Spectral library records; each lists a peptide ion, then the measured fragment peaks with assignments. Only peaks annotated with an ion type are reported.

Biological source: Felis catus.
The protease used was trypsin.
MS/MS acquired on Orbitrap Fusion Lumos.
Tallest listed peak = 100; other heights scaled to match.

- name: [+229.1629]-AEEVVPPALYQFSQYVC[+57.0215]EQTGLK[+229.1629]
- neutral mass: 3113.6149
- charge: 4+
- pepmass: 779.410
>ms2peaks
757.4292 (100) b5+
658.3604 (56) b4+
546.3808 (43) y3+
376.2758 (39) y1+
647.4286 (26) y4+
559.2925 (23) b3+
136.0754 (20) immonium Y
230.1701 (15) cleaved tag
266.1496 (15) int PPA
670.3559 (13) int PPALYQ
489.3591 (12) y2+
1065.5641 (11) y7+ M+1
379.2347 (11) int PPAL
1064.5569 (10) y7+
1135.6558 (10) b9+
120.0805 (9) immonium F
729.4323 (9) a5+
904.5330 (6) y6+
292.1294 (6) int YQ
418.1369 (6) int C[+57.0215]EQ
775.4882 (5) y5+
101.0709 (5) immonium Q
1022.5711 (5) b8+
630.3632 (5) a4+
542.2983 (5) int PPALY
379.1620 (4) int SQY
216.0978 (4) int SQ
169.0971 (3) int PA
159.0767 (3) int TG
Chance of being right: 0.99

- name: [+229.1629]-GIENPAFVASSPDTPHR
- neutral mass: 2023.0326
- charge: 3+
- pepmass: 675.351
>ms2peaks
811.4562 (100) b6+
967.4659 (78) y9+
400.2776 (77) b2+
230.1707 (64) cleaved tag
896.4281 (58) y8+
510.2813 (52) y4+
722.3629 (48) y6+
120.0808 (43) immonium F
958.5259 (42) b7+
372.2822 (26) a2+
1066.5328 (25) y10+
175.1191 (25) y1+
1213.6038 (22) y11+
809.3938 (20) y7+
529.3210 (18) b3+
409.2328 (17) y3+
110.0712 (15) immonium H
361.6842 (14) y6++
740.4193 (12) b5+
783.4604 (11) a6+
392.2049 (7) y3-NH3+
930.5258 (7) a7+
625.3076 (7) y5+
Chance of being right: 0.99

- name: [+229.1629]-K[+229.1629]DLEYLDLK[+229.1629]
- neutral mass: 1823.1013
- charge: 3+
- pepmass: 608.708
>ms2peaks
668.3815 (100) b7++
351.7309 (86) b2++
472.7947 (85) b4++
554.3256 (64) b5++
230.1699 (58) cleaved tag
489.3596 (53) y2+
376.2758 (46) y1+
604.3863 (40) y3+
880.5296 (30) y5+
602.7043 (29) precursor-H2O+++
1122.6581 (22) y7+
610.8694 (20) b6++
717.4708 (16) y4+
408.2729 (16) b3++
136.0754 (14) immonium Y
944.5799 (11) b4+
1335.7483 (11) b7+
102.0545 (8) immonium E
Chance of being right: 0.99